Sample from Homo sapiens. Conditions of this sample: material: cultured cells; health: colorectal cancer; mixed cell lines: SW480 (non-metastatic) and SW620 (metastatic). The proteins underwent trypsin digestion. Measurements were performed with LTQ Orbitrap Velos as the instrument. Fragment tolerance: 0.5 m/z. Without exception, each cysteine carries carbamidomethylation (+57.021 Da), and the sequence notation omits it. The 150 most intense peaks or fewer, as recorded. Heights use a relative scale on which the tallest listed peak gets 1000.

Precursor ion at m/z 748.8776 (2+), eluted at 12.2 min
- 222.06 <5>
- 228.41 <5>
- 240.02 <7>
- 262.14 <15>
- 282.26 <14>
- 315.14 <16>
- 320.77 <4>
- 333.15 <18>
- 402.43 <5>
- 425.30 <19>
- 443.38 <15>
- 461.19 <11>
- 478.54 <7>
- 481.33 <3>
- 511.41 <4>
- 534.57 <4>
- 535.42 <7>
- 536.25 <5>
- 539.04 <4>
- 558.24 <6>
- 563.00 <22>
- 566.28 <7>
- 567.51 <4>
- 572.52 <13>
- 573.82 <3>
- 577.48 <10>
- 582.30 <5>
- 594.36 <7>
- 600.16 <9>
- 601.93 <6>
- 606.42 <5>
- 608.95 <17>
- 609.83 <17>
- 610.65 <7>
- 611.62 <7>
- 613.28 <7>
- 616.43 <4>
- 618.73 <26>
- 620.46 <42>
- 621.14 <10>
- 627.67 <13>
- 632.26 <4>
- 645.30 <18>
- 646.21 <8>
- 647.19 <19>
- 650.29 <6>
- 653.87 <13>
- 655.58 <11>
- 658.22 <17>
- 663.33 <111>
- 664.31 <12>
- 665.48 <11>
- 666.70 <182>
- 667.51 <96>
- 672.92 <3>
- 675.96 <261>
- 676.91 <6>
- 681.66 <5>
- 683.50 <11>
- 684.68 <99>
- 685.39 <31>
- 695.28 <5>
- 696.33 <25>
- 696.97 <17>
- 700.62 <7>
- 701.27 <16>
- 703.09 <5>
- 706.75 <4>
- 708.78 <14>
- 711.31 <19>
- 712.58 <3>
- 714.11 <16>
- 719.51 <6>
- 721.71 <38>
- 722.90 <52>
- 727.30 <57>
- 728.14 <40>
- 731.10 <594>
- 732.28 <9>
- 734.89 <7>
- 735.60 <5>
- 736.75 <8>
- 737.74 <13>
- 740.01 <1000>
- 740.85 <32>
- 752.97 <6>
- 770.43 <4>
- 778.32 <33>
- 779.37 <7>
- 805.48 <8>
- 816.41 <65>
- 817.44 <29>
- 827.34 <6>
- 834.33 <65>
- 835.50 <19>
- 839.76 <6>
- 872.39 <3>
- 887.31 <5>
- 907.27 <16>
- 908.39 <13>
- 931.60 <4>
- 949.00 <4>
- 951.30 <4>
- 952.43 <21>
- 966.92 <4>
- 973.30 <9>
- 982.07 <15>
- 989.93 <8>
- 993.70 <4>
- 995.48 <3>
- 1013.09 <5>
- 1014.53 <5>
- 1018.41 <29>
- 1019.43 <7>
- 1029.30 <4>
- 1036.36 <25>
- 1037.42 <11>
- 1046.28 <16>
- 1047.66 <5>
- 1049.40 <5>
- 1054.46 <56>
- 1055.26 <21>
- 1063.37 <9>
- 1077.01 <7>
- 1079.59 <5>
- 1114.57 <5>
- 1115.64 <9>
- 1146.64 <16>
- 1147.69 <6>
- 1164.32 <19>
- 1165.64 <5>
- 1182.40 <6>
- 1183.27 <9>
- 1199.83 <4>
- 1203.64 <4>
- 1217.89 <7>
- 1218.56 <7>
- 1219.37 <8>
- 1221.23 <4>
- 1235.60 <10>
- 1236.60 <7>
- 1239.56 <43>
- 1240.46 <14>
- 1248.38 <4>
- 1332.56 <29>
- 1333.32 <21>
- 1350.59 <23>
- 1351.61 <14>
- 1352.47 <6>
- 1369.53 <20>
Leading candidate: EKGKFEDMAKADK (confident)
Monoisotopic mass: 1495.7341 Da
Intensity explained: 43%
Bonds covered: 5 of 12
Stretches of unproven order: G3-K4, F5-E6, M8-K13
Marked peaks: 663.33 y6, 778.32 y7 +D, 1054.46 y9 +FE, 1239.56 y11 +GK, 620.46 y11++, 684.68 y12++ +K, 834.33 b7, 816.41 b7-H2O, 1018.41 b9-H2O, 1332.56 b12-H2O, 666.70 b12-H2O++, 740.01 precursor-H2O++, 664.31 y6 isotope, 779.37 y7 isotope, 835.50 b7 isotope, 1055.26 y9 isotope, 1240.46 y11 isotope